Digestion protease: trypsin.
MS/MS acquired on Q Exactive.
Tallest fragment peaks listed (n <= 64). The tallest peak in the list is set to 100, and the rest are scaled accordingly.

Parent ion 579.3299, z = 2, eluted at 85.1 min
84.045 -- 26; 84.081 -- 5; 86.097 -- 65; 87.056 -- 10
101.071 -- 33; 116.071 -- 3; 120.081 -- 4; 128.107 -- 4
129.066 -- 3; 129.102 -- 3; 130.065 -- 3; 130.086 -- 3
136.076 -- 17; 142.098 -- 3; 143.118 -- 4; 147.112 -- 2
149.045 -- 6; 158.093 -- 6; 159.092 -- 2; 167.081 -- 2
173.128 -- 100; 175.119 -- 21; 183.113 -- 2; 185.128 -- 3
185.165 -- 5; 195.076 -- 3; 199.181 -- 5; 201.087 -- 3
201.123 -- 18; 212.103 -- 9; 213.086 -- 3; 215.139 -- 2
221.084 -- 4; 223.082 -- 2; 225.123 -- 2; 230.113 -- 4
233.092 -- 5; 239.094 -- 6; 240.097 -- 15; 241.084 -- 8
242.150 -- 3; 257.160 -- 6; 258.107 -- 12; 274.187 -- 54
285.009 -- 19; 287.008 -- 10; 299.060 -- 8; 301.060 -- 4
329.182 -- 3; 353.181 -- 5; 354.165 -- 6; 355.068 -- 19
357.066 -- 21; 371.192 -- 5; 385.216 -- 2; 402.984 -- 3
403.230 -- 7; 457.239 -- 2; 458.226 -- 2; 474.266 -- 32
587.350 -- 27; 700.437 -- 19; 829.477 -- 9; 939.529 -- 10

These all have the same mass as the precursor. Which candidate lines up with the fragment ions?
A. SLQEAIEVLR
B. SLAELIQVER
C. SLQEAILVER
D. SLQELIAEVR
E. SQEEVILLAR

D (SLQELIAEVR).

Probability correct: 99%
Peak labels: [(173.128, "a2"), (86.097, "imm. L/I"), (274.187, "y2"), (101.071, "imm. Q"), (474.266, "y4"), (587.350, "y5"), (84.045, "imm. E-H2O"), (175.119, "y1"), (700.437, "y6"), (201.123, "b2"), (240.097, "QE-H2O internal"), (258.107, "QE internal"), (939.529, "y8-H2O"), (829.477, "y7"), (403.230, "y3"), (257.160, "y2-NH3"), (158.093, "y1-NH3"), (371.192, "LQE internal"), (353.181, "LQE-H2O internal"), (230.113, "QE-CO internal"), (329.182, "b3"), (201.087, "AE internal"), (242.150, "LQ internal"), (185.128, "IA internal"), (457.239, "y4-NH3"), (183.113, "b2-H2O"), (385.216, "y3-H2O"), (458.226, "b4")]